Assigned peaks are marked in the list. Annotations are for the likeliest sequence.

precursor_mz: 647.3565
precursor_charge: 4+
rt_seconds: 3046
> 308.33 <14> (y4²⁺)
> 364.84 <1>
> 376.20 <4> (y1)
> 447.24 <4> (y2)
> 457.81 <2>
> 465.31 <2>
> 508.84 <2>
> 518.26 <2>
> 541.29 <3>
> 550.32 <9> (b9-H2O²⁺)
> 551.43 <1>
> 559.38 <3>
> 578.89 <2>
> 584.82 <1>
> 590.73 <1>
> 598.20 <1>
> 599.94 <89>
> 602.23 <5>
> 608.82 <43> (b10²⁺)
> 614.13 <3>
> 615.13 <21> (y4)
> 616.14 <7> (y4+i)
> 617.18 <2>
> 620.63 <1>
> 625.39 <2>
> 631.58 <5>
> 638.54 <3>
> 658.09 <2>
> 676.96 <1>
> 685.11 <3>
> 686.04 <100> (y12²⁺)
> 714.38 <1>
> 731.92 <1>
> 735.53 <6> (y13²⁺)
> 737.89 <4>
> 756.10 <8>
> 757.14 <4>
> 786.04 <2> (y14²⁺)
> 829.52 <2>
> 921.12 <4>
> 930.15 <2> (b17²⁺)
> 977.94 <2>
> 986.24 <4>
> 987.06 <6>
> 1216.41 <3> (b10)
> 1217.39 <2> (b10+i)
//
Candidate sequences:
1. (+229.16)-ATPATEESTVPATQSSALPAAK(+229.16) (prob. 99%)
Modifications: a TMT 6/10/11-plex tag on the N-terminus and a TMT 6/10/11-plex tag on K22
Elemental formula: C106[13C]8H190N26[15N]2O39
Monoisotopic mass: 2585.3954 Da
Error: +0.6 ppm
Intensity explained: 55%
Bonds covered: 7 of 21
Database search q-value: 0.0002
Organism: Mus musculus
Order taken from the database: A1-S8, P11-A17, P19-A20

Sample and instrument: The sample material stems from Mus musculus. Proteins were subjected to digestion with trypsin. Fragmentation mode: CID. Fragments were measured at unit resolution, so match them within 0.5 m/z.